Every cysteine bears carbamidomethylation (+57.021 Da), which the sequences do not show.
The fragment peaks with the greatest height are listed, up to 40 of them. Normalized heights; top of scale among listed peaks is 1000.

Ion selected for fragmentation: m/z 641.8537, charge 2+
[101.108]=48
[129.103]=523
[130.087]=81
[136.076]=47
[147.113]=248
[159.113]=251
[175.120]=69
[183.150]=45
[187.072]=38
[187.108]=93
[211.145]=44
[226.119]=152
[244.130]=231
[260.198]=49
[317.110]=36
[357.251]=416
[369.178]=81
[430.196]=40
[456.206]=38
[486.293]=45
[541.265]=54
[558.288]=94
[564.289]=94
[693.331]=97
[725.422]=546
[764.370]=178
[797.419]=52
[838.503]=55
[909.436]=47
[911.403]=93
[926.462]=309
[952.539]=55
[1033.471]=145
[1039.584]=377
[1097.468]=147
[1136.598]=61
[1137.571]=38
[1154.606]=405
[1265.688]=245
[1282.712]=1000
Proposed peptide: KN[+0.9840]SNLPAAEPLK [near certain]
PTMs: deamidation on N2
Theoretical neutral mass: 1281.6929 Da
Share of listed intensity explained: 77%
Stretches of unproven order: P6-A8
Identified fragments: {"1282.712": "prec", "725.422": "y7", "129.103": "y1-H2O", "357.251": "y3", "1154.606": "y11", "1039.584": "y10", "926.462": "b9", "147.113": "y1", "244.130": "b2", "226.119": "b2-H2O", "558.288": "b5", "369.178": "internal PAAE", "130.087": "y1-NH3", "1136.598": "b11", "952.539": "y9", "838.503": "y8", "541.265": "b5-NH3", "797.419": "b8", "260.198": "y2", "101.108": "a1", "909.436": "b9-NH3", "183.150": "internal LP-CO", "486.293": "y4", "211.145": "internal LP", "430.196": "internal N[+0.9840]SNL", "1137.571": "y11-NH3", "317.110": "internal N[+0.9840]SN"}

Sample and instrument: Derived from Enterobacter cloacae. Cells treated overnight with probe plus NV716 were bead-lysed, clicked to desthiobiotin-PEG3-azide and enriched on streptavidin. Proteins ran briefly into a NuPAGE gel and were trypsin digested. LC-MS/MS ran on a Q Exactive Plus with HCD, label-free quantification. Conditions of this sample: strain: ATCC 23355; material: cell lysate; extract: streptavidin enrichment of click-labelled proteins. Protease: trypsin. Instrument | Q Exactive Plus. Multiply charged fragments may be listed at their singly charged m/z, since the data were charge-deconvoluted.